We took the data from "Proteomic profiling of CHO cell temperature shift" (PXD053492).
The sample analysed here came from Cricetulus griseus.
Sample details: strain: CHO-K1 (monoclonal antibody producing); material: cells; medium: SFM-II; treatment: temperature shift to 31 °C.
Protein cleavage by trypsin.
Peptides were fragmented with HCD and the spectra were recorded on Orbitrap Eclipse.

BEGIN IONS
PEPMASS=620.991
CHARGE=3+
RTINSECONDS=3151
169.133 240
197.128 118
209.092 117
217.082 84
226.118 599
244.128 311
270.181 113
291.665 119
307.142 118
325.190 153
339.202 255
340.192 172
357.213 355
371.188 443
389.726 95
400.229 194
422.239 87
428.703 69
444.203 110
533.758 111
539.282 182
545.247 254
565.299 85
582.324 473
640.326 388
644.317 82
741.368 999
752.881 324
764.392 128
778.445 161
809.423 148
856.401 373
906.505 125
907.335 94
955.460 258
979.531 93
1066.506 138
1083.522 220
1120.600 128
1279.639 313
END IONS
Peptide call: DKLPQPVQVDPVTHC(cam)K
Confidence: very strong, 99%
Chemical formula: C81H133N23O25S
Matched intensity: 89%
Source protein: Integrin beta (Itgb1, G3HZ55)
Protein positions: 677-692
Taxon: Cricetulus griseus
Order not fixed by the main ion series: D1-K2, P4-Q5, C15-K16
Interpreted peaks: PV-28 internal = 169.133; PV internal = 197.128; b2-18 = 226.118; b2 = 244.128; b5^2 = 291.665; y2 = 307.142; b3-18 = 339.202; b6^2 = 340.192; b3 = 357.213; y6^2 = 371.188; b7^2 = 389.726; PQPV internal = 422.239; y7^2 = 428.703; y3 = 444.203; y9-17^2 = 533.758; PVQVD internal = 539.282; y4 = 545.247; b5-17 = 565.299; b5 = 582.324; y11^2 = 640.326; y5 = 644.317; y6 = 741.368; y13^2 = 752.881; b7 = 778.445; y14^2 = 809.423; y7 = 856.401; b8 = 906.505; y8 = 955.460; y9-17 = 1066.506; y9 = 1083.522; b10 = 1120.600; y11 = 1279.639